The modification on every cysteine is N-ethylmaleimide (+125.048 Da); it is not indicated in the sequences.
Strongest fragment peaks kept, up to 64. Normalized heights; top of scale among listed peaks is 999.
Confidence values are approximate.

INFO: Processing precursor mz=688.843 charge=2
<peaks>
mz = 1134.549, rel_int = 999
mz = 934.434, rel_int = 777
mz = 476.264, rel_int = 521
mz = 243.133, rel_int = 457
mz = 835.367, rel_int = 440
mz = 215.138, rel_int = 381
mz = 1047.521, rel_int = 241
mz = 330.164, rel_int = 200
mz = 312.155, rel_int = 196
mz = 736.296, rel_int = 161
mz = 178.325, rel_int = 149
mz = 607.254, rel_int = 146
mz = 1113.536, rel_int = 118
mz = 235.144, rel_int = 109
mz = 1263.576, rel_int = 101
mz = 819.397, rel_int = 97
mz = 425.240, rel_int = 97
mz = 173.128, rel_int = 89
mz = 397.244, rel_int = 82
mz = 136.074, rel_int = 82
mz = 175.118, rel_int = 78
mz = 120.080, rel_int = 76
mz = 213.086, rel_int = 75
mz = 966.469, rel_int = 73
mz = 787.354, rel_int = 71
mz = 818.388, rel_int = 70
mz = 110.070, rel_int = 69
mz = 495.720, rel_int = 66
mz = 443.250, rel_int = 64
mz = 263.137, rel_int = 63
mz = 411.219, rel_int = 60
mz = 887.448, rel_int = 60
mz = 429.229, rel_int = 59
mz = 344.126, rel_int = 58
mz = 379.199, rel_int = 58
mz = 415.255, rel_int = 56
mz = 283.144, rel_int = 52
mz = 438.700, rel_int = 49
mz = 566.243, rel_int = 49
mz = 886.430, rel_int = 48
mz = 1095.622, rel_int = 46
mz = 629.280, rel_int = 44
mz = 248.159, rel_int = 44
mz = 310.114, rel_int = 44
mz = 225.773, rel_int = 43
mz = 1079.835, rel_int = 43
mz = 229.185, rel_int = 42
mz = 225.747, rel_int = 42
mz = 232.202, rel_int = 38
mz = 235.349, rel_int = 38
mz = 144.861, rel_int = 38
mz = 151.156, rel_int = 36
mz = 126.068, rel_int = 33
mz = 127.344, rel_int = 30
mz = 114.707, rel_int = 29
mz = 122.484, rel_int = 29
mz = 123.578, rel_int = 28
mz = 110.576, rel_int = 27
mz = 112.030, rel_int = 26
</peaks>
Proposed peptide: LESIVVECMTK, probability 99%
Elemental formula: C59H101N13O20S2; Calculated monoisotopic mass: 1375.6727 Da; Measured neutral mass: 1375.671 Da; Order taken from the database: L1-E2, T10-K11
Peak annotations:
<peaks>
mz = 1134.549, rel_int = 999, ann = y9
mz = 934.434, rel_int = 777, ann = y7
mz = 476.264, rel_int = 521, ann = unknown
mz = 243.133, rel_int = 457, ann = b2
mz = 835.367, rel_int = 440, ann = y6
mz = 215.138, rel_int = 381, ann = a2
mz = 1047.521, rel_int = 241, ann = y8
mz = 330.164, rel_int = 200, ann = b3
mz = 312.155, rel_int = 196, ann = b3-H2O
mz = 736.296, rel_int = 161, ann = y5
mz = 178.325, rel_int = 149, ann = unknown
mz = 607.254, rel_int = 146, ann = y4
mz = 1113.536, rel_int = 118, ann = unknown
mz = 235.144, rel_int = 109, ann = unknown
mz = 1263.576, rel_int = 101, ann = unknown
mz = 819.397, rel_int = 97, ann = unknown
mz = 425.240, rel_int = 97, ann = b4-H2O
mz = 173.128, rel_int = 89, ann = unknown
mz = 397.244, rel_int = 82, ann = unknown
mz = 136.074, rel_int = 82, ann = unknown
mz = 175.118, rel_int = 78, ann = unknown
mz = 120.080, rel_int = 76, ann = unknown
mz = 213.086, rel_int = 75, ann = unknown
mz = 966.469, rel_int = 73, ann = unknown
mz = 787.354, rel_int = 71, ann = unknown
mz = 818.388, rel_int = 70, ann = unknown
mz = 110.070, rel_int = 69, ann = unknown
mz = 495.720, rel_int = 66, ann = unknown
mz = 443.250, rel_int = 64, ann = b4
mz = 263.137, rel_int = 63, ann = unknown
mz = 411.219, rel_int = 60, ann = unknown
mz = 887.448, rel_int = 60, ann = unknown
mz = 429.229, rel_int = 59, ann = unknown
mz = 344.126, rel_int = 58, ann = unknown
mz = 379.199, rel_int = 58, ann = y3
mz = 415.255, rel_int = 56, ann = a4
mz = 283.144, rel_int = 52, ann = unknown
mz = 438.700, rel_int = 49, ann = unknown
mz = 566.243, rel_int = 49, ann = unknown
mz = 886.430, rel_int = 48, ann = unknown
mz = 1095.622, rel_int = 46, ann = unknown
mz = 629.280, rel_int = 44, ann = unknown
mz = 248.159, rel_int = 44, ann = y2
mz = 310.114, rel_int = 44, ann = unknown
mz = 225.773, rel_int = 43, ann = unknown
mz = 1079.835, rel_int = 43, ann = unknown
mz = 229.185, rel_int = 42, ann = unknown
mz = 225.747, rel_int = 42, ann = unknown
mz = 232.202, rel_int = 38, ann = unknown
mz = 235.349, rel_int = 38, ann = unknown
mz = 144.861, rel_int = 38, ann = unknown
mz = 151.156, rel_int = 36, ann = unknown
mz = 126.068, rel_int = 33, ann = unknown
mz = 127.344, rel_int = 30, ann = unknown
mz = 114.707, rel_int = 29, ann = unknown
mz = 122.484, rel_int = 29, ann = unknown
mz = 123.578, rel_int = 28, ann = unknown
mz = 110.576, rel_int = 27, ann = unknown
mz = 112.030, rel_int = 26, ann = unknown
</peaks>

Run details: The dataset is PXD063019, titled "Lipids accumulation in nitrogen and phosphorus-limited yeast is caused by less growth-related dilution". The study covers Yarrowia lipolytica and Rhodotorula toruloides. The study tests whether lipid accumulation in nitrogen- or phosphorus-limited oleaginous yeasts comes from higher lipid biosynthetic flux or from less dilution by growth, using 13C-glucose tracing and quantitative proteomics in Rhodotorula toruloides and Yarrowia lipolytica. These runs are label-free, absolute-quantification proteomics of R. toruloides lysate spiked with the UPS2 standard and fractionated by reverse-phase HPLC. Recorded for this sample: strain: IFO0880; material: cells; method: label-free data-dependent acquisition, Orbitrap Fusion Lumos. Peptides were produced with trypsin as the protease. MS2 fragmentation method: HCD.